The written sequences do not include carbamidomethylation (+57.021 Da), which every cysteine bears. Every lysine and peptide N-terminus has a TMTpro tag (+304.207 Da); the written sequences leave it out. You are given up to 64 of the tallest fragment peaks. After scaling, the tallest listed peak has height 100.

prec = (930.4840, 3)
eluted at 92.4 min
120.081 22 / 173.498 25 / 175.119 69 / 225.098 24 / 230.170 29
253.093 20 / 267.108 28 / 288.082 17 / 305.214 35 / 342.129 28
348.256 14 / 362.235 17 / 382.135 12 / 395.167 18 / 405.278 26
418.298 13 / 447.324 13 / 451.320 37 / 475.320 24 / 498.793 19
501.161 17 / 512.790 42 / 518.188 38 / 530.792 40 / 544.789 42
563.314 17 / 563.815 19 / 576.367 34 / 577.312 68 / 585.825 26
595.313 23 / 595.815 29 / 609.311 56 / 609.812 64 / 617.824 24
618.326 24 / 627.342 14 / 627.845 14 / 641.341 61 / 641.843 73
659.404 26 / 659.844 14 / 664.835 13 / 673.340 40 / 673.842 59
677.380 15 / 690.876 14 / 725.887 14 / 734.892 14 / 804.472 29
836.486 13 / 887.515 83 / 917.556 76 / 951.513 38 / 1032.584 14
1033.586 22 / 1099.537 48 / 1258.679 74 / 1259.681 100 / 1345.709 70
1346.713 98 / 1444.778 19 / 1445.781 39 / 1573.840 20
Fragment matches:
y1 175.119
y7 804.472
y8 917.556
y9 1032.584
y11 1258.679
y12 1345.709
y13 1444.778
b1 362.235
b2 475.320
b3 576.367
b5 836.486
b6 951.513
b7²⁺ 544.789
b8²⁺ 609.311
b9²⁺ 673.340
b4-CH4SO 659.404
b6-CH4SO 887.515
a2 447.324
internal PED 342.129
internal DHE 382.135
internal HEQ 395.167
imm F 120.081
cleaved tag 305.214
b8²⁺ M+1 609.812
b9²⁺ M+1 673.842
y11 M+1 1259.681
y12 M+1 1346.713
Candidate sequences: {"GLTM(ox)LDHEQVSPEDLGAQFLIR": "99%"}
Modified residues: oxidation on M4 | Theoretical neutral mass: 2788.4390 Da | Precursor mass error: -3.2 ppm | Cleavages seen: 14 of 21 | Precursor neutral mass: 2788.430 Da

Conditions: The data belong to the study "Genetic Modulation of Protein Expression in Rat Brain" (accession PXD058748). Sample origin: Rattus norvegicus. Conditions of this sample: material: whole brain. Cleavage enzyme: trypsin. Acquisition: HCD on Orbitrap Fusion.